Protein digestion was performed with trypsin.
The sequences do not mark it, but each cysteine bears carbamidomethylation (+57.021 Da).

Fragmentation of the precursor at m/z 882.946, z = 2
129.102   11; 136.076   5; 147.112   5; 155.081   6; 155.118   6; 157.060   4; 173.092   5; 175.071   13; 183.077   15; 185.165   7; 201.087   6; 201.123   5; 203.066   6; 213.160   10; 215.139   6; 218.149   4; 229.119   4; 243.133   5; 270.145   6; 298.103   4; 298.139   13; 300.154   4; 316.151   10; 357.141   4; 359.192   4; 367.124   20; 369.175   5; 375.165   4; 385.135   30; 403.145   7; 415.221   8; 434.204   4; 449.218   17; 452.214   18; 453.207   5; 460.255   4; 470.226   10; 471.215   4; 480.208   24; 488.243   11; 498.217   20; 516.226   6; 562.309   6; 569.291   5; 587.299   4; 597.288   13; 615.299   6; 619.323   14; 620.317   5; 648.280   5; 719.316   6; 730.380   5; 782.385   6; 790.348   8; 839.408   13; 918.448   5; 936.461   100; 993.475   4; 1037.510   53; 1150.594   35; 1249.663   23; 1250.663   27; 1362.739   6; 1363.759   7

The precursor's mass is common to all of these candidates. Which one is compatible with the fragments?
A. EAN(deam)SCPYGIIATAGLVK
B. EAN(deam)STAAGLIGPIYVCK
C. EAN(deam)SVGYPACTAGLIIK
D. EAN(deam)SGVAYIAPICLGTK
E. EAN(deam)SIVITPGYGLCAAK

Best fit: E
b and y ions matched to peaks: 4 for A, 4 for B, 4 for C, 4 for D and 15 for E.

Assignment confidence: 99%
Peak assignments:
| m/z | ion |
|---|---|
| 936.46 | y9 |
| 1037.51 | y10 |
| 1150.59 | y11 |
| 385.14 | b4-H2O |
| 1250.66 | y12 isotope |
| 1249.66 | y12 |
| 498.22 | b5-H2O |
| 449.22 | y4 |
| 183.08 | b2-H2O |
| 619.32 | y6 |
| 839.41 | y8 |
| 298.14 | internal-N(deam)SI-H2O |
| 597.29 | b6-H2O |
| 175.07 | internal-N(deam)S-CO |
| 129.10 | y1-H2O |
| 213.16 | internal-IV |
| 316.15 | internal-N(deam)SI |
| 415.22 | internal-N(deam)SIV |
| 185.17 | internal-IV-CO |
| 403.15 | b4 |
| 155.08 | internal-PG |
| 782.39 | y7 |
| 203.07 | internal-N(deam)S |
| 201.09 | b2 |
| 215.14 | internal-IT |
| 516.23 | b5 |
| 615.30 | b6 |
| 1362.74 | y13 |
| 136.08 | Y immonium |
| 147.11 | y1 |
| 173.09 | a2 |
| 648.28 | internal-PGYGLC |
| 201.12 | y2-NH3 |
| 298.10 | b3-H2O |
| 218.15 | y2 |
| 375.17 | internal-PGYG |
| 587.30 | a6 |